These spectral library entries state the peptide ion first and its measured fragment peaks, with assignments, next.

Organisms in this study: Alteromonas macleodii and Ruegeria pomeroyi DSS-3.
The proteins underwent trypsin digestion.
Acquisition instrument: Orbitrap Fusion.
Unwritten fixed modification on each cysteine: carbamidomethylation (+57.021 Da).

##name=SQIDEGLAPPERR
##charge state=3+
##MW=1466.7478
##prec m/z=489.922
| m/z | intensity | assignment |
| ---: | ---: | ---: |
| 635.351 | 100.0 |  |
| 173.055 | 85.5 |  |
| 216.098 | 81.2 | b2 |
| 479.260 | 76.9 |  |
| 175.119 | 75.7 | y1 |
| 736.395 | 59.7 |  |
| 204.134 | 49.0 |  |
| 199.071 | 43.3 | b2-NH3 |
| 626.832 | 39.5 | y11++ |
| 570.293 | 37.3 | y10++ |
| 244.092 | 35.4 |  |
| 512.779 | 34.3 | y9++ |
| 432.205 | 29.4 |  |
| 332.191 | 26.8 |  |
| 448.260 | 25.9 | y8++ |
| 159.076 | 24.6 |  |
| 276.134 | 23.7 |  |
| 315.165 | 22.4 |  |
| 181.061 | 21.8 |  |
| 459.245 | 21.8 |  |
| 761.415 | 21.6 |  |
| 580.354 | 20.6 |  |
| 331.215 | 20.4 |  |
| 578.327 | 18.6 |  |
| 430.237 | 18.3 |  |
| 648.331 | 16.7 |  |
| 327.130 | 16.3 |  |
| 472.245 | 16.2 |  |
| 187.071 | 16.1 |  |
| 327.687 | 16.0 | y5++ |
| 314.182 | 15.6 |  |
| 766.356 | 15.4 |  |
| 637.341 | 15.1 | y5-NH3 |
| 682.352 | 15.0 | y12-NH3++ |
| 158.092 | 14.9 | y1-NH3 |
| 606.311 | 14.9 |  |
| 753.496 | 14.7 |  |
| 807.435 | 14.6 |  |
| 198.087 | 13.9 | b2-H2O |
| 395.216 | 13.9 |  |
| 345.140 | 12.7 |  |
| 245.077 | 12.6 |  |
| 426.279 | 12.5 |  |
| 187.108 | 12.3 |  |
| 654.368 | 11.8 | y5 |
| 864.448 | 11.8 |  |
| 444.224 | 11.8 |  |
| 647.331 | 11.7 | b12++ |
| 575.276 | 11.6 |  |
| 173.092 | 11.5 |  |
| 191.118 | 11.3 |  |
| 171.076 | 11.3 |  |
| 791.390 | 11.2 |  |
| 299.134 | 10.9 |  |
| 155.081 | 10.9 |  |
| 498.267 | 10.9 |  |
| 739.401 | 10.5 |  |
| 201.123 | 10.4 |  |
| 747.379 | 10.2 |  |
| 481.235 | 9.8 |  |
| 258.144 | 9.8 |  |
| 212.102 | 9.5 |  |
| 677.348 | 9.5 |  |
| 302.098 | 9.4 | int(DEG) |
| 868.452 | 9.4 |  |
| 487.299 | 9.2 |  |
| 353.159 | 9.1 |  |
| 368.703 | 9.1 |  |
| 384.150 | 9.0 |  |
| 159.090 | 6.2 |  |
| 423.727 | 6.0 |  |
| 312.178 | 5.8 |  |
| 324.156 | 5.8 | int(PPE) |
| 366.137 | 5.4 |  |
| 425.778 | 5.4 |  |
| 786.368 | 5.4 |  |
| 183.149 | 5.4 |  |
| 171.113 | 5.3 |  |
| 453.290 | 5.2 |  |
| 446.234 | 5.2 |  |
| 186.088 | 5.2 |  |
| 329.182 | 5.0 | b3 |
| 363.205 | 5.0 | y6++ |
| 217.081 | 4.9 |  |
| 718.385 | 4.8 |  |
| 455.229 | 4.8 |  |
| 616.660 | 4.8 |  |
| 165.102 | 4.7 |  |
| 481.296 | 4.7 |  |
| 658.315 | 4.7 |  |
| 731.409 | 4.5 |  |
| 821.379 | 4.5 |  |
| 478.275 | 4.4 |  |
| 473.235 | 4.4 |  |
| 863.415 | 4.3 |  |
| 433.169 | 4.3 |  |
| 584.299 | 4.1 |  |
| 462.237 | 4.1 |  |
| 256.092 | 4.1 |  |
| 416.174 | 4.0 |  |
Match confidence: 99%

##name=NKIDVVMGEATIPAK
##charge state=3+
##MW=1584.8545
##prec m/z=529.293
| m/z | intensity | assignment |
| ---: | ---: | ---: |
| 315.202 | 100.0 | y3 |
| 570.324 | 41.9 | b5 |
| 669.392 | 31.0 | b6 |
| 786.434 | 27.2 | y8 |
| 600.371 | 19.0 | y6 |
| 187.071 | 12.7 | int(GE) |
| 243.145 | 11.2 | b2 |
| 471.256 | 10.9 | b4 |
| 218.150 | 10.5 | y2 |
| 341.145 | 8.8 |  |
| 917.476 | 8.6 | y9 |
| 428.288 | 8.5 | y4 |
| 159.076 | 7.8 | int(GE-CO) |
| 342.213 | 7.5 |  |
| 454.229 | 7.2 | b4-NH3 |
| 169.097 | 7.1 | int(PA) |
| 297.191 | 5.8 | y3-H2O |
| 328.186 | 5.5 | int(IDV) |
| 189.069 | 5.4 | int(MG) |
| 359.155 | 5.1 | int(GEAT) |
| 729.413 | 5.1 | y7 |
| 318.111 | 5.1 | int(MGE) |
| 175.119 | 4.8 |  |
| 226.118 | 4.7 | b2-NH3 |
| 356.229 | 4.7 | b3 |
| 556.305 | 4.6 |  |
| 187.087 | 4.5 |  |
| 457.239 | 4.2 |  |
| 553.300 | 4.1 | b5-NH3 |
| 185.128 | 4.0 |  |
| 641.400 | 3.8 | a6 |
| 525.305 | 3.8 |  |
| 187.107 | 3.6 | int(DV-CO) |
| 459.272 | 3.6 |  |
| 768.428 | 3.5 | y8-H2O |
| 456.284 | 3.5 | int(KIDV) |
| 542.332 | 3.5 | a5 |
| 555.352 | 3.4 |  |
| 258.107 | 3.3 | int(GEA) |
| 565.334 | 3.2 |  |
| 652.366 | 3.2 | b6-NH3 |
| 466.268 | 3.2 |  |
| 455.298 | 3.1 |  |
| 157.133 | 3.1 |  |
| 472.185 | 3.1 |  |
| 484.276 | 3.1 |  |
| 284.124 | 3.1 |  |
| 187.143 | 2.9 | int(TI-CO) |
| 585.268 | 2.9 |  |
| 230.131 | 2.9 |  |
| 173.092 | 2.9 | int(AT) |
| 209.092 | 2.8 |  |
| 800.429 | 2.7 | b7 |
| 183.149 | 2.7 |  |
| 427.254 | 2.7 | int(IDVV) |
| 314.171 | 2.6 | int(DVV) |
| 159.091 | 2.6 |  |
| 426.236 | 2.5 |  |
| 775.405 | 2.4 |  |
| 201.086 | 2.4 | int(EA) |
| 769.422 | 2.4 |  |
| 200.139 | 2.4 | y2-H2O |
| 857.450 | 2.4 | b8 |
| 203.120 | 2.4 |  |
| 338.216 | 2.4 | b3-H2O |
| 268.165 | 2.3 |  |
| 155.081 | 2.3 | int(AT-H2O) |
| 285.155 | 2.3 |  |
| 410.276 | 2.3 | y4-H2O |
| 229.118 | 2.3 | int(ID) |
| 552.315 | 2.2 | b5-H2O |
| 201.123 | 2.2 | y2-NH3 |
| 583.347 | 2.2 | y6-NH3 |
| 258.126 | 2.2 |  |
| 325.187 | 2.1 |  |
| 155.118 | 2.1 |  |
| 173.128 | 2.1 |  |
| 321.193 | 2.1 |  |
| 651.377 | 2.0 | b6-H2O |
| 184.108 | 2.0 |  |
| 540.312 | 2.0 |  |
| 598.303 | 2.0 |  |
| 256.165 | 1.9 | y5-H2O++ |
| 758.385 | 1.9 |  |
| 170.044 | 1.9 |  |
| 215.102 | 1.9 | int(DV) |
| 356.189 | 1.9 |  |
| 389.149 | 1.8 | int(MGEA) |
| 197.128 | 1.8 | int(TI-H2O) |
| 453.244 | 1.8 | b4-H2O |
| 214.118 | 1.8 |  |
| 597.301 | 1.7 |  |
| 701.366 | 1.7 |  |
| 611.347 | 1.6 |  |
| 438.270 | 1.6 |  |
| 707.394 | 1.6 |  |
| 711.397 | 1.6 | y7-H2O |
| 633.321 | 1.5 |  |
| 215.138 | 1.5 | int(TI) |
| 757.391 | 1.5 |  |
Match confidence: 99%